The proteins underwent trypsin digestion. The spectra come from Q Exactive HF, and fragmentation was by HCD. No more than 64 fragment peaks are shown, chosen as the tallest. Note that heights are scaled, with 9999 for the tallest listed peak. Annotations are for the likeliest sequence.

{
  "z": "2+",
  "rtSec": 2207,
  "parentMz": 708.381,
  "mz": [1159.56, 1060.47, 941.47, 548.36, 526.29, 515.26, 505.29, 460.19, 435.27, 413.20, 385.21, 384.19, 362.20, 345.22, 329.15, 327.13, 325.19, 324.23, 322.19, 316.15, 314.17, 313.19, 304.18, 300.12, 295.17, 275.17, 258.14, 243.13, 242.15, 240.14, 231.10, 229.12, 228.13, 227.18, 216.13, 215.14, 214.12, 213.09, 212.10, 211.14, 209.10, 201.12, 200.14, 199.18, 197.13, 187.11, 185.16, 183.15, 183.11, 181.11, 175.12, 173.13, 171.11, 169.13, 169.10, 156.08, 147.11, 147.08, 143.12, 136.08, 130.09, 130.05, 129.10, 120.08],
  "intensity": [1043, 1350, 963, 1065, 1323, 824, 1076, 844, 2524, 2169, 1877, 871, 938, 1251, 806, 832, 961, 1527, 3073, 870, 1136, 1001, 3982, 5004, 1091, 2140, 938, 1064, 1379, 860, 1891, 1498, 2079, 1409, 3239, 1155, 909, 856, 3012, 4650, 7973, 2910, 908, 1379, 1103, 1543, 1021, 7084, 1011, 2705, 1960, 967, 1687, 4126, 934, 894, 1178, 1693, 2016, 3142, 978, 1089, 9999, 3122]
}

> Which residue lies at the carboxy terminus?
Q, glutamine.

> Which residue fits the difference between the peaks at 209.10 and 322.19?
The gap is 113.09, which matches leucine or isoleucine (L/I), residue mass 113.08.

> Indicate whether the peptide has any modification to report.
The answer is no.

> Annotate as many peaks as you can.
209.10: b2 | 304.18: b3-H2O | 136.08: immonium Y | 322.19: b3 | 181.11: a2 | 435.27: b4 | 275.17: y2 | 147.08: y1 | 130.05: y1-NH3 | 548.36: b5 | 941.47: b8 | 258.14: y2-NH3 | 362.20: y3 | 316.15: internal-DLS

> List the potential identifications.
HALIIYDDLSKQ - 0.99

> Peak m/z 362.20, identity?
Peak at m/z 362.20, assigned y3: the last 3 residues (SKQ), charge 1+.

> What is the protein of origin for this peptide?
ATP synthase F(1) complex subunit alpha, mitochondrial (Atp5f1a, Q03265), residues 306 to 317 (shared; other genes: 1).

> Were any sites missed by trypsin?
1 in total, after K11.